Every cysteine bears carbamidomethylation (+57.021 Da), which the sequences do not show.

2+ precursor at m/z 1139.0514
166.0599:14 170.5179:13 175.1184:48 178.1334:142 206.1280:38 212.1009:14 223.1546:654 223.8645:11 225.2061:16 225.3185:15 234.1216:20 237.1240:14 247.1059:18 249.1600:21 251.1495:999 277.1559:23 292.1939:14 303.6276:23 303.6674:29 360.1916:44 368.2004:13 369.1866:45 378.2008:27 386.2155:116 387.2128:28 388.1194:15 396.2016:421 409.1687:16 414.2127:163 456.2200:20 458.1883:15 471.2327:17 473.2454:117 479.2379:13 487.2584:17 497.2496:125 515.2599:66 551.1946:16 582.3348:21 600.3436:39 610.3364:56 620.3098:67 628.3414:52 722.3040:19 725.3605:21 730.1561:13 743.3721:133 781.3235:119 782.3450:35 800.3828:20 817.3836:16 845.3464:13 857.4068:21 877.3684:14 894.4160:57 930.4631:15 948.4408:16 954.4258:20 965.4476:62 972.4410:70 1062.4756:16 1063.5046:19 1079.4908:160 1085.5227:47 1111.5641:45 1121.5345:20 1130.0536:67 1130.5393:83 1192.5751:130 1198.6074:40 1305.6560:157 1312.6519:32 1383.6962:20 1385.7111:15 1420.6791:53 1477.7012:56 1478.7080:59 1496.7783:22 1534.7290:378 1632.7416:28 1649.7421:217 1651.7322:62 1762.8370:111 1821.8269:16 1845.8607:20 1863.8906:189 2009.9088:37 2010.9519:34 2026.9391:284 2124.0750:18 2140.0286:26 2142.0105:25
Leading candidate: none found

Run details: Species listed for the study: Caenorhabditis elegans and Homo sapiens. The digesting enzyme was trypsin. Instrument = Q Exactive HF; fragmentation = HCD.